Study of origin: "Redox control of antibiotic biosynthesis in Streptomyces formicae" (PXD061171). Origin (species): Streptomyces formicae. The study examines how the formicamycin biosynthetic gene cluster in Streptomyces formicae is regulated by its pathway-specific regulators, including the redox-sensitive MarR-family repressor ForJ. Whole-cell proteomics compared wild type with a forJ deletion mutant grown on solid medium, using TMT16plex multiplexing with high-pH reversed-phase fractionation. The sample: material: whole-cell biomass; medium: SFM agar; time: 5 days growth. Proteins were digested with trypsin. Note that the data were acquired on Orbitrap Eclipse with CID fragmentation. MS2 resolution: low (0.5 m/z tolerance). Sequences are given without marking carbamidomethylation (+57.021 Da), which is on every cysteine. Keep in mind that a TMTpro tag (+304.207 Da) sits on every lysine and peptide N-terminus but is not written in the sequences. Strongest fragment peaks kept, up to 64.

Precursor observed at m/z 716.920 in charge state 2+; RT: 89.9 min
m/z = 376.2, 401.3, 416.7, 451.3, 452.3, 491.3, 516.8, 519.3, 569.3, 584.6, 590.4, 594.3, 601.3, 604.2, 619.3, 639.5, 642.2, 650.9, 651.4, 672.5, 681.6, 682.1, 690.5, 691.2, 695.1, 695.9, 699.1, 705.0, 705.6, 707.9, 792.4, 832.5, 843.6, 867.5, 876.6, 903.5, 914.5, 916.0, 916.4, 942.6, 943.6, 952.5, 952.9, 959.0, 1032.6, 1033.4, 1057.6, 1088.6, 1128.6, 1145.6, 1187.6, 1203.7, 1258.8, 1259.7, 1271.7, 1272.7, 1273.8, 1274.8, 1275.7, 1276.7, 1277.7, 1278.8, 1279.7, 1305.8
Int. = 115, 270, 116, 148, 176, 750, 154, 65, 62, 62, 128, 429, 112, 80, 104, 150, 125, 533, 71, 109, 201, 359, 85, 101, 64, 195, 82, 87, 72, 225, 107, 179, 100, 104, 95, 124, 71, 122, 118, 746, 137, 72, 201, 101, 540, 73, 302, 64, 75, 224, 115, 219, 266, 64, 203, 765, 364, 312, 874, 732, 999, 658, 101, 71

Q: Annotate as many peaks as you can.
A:
* 376.2 = b1
* 401.3 = y3
* 491.3 = b2
* 590.4 = b3
* 601.3 = y5
* 707.9 = precursor-H2O^2+
* 832.5 = b5
* 843.6 = y7
* 903.5 = b6
* 942.6 = y8
* 943.6 = y8 isotope
* 1032.6 = b7
* 1033.4 = b7 isotope
* 1057.6 = y9
* 1128.6 = b8-NH3
* 1145.6 = b8
* 1258.8 = b9
* 1259.7 = b9 isotope

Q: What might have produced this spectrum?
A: {"ADVEIAELLR": "very high, 99%"}

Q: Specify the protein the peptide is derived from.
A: Regulatory protein, TetR (KY5_1215c, A0A291Q3Z2), residues 153 to 162.

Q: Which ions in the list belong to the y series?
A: y3, y5, y7, y8 and y9.

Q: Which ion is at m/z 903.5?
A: Ion: b6. m/z: 903.5. Corresponds to the first 6 residues (ADVEIA), charge 1+.